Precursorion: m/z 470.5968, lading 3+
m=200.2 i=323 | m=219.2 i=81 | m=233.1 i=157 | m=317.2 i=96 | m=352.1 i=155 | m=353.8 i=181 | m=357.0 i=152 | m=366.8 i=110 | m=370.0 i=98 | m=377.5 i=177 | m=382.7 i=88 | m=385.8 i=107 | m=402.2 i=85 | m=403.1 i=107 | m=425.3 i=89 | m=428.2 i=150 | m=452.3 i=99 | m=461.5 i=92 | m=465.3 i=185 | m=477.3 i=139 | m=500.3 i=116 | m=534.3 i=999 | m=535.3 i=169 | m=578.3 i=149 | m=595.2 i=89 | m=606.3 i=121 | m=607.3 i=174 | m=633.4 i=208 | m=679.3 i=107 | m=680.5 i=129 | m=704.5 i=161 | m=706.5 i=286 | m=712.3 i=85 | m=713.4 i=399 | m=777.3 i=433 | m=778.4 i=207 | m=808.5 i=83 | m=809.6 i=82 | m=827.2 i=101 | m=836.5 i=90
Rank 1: DVHLLQAVGGATTK (99%)
Molecular formula: C61H104N18O20
Theoretical neutral mass: 1408.7674 Da
Matched intensity: 53%
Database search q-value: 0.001
Source protein: CST complex subunit CTC1 (Ctc1, Q5SUQ9)
Position in protein: 403-416
Neutral mass: 1408.769 Da
Assignments: 233.1 b4++; 317.2 y7++; 352.1 b3; 353.8 b6++; 402.2 y4-H2O; 465.3 b4; 477.3 y5; 534.3 y6; 535.3 y6 isotope; 578.3 b5; 633.4 y7; 704.5 y8; 706.5 b6; 777.3 b7; 778.4 b7 isotope

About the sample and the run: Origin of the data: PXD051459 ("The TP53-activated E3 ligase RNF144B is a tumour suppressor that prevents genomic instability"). The sample under study is from Mus musculus. The sample: material: oncogene-expressing (E1A, HRas G12V) mouse embryonic fibroblasts; genotype: control shRNA (Renilla); medium: DMEM with 10% FBS. Digestion enzyme: trypsin. Fragmentation by HCD; spectra measured on Orbitrap Eclipse. MS2 resolution: low (0.5 m/z tolerance).